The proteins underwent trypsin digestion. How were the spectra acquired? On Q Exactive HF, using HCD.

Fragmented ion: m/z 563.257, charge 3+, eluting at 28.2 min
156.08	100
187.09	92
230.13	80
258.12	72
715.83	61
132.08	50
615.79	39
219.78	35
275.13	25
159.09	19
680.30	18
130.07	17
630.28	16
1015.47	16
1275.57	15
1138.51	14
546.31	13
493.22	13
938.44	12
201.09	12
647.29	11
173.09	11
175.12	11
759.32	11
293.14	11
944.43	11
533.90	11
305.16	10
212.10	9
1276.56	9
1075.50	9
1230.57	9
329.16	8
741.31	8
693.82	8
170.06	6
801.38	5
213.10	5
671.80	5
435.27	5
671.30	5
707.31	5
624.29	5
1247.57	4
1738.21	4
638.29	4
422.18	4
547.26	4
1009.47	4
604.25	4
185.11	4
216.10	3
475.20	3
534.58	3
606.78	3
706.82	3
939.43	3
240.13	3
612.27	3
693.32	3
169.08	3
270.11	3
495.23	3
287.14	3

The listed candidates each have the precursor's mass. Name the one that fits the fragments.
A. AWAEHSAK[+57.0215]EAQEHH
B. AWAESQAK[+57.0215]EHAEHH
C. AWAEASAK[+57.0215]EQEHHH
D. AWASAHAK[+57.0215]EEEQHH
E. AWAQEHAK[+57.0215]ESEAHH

B = AWAESQAK[+57.0215]EHAEHH. The counts of b and y ions that match are 12 for A, 14 for B, 8 for C, 9 for D and 7 for E.

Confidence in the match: 90%
Assigned peaks: 156.08 y1, 159.09 imm(W), 173.09 internal-AE-28, 201.09 internal-AE, 216.10 internal-SQ, 230.13 a2, 258.12 b2, 275.13 y2-18, 287.14 internal-SQA, 293.14 y2, 329.16 b3, 422.18 y3, 475.20 y4-18, 493.22 y4, 606.78 y10-18^2+, 612.27 y5-18, 615.79 y10^2+, 630.28 y5, 671.30 y11-18^2+, 671.80 y11-17^2+, 680.30 y11^2+, 706.82 y12-18^2+, 707.31 y12-17^2+, 715.83 y12^2+, 741.31 y6-18, 759.32 y6, 944.43 y7, 1015.47 y8, 1230.57 y10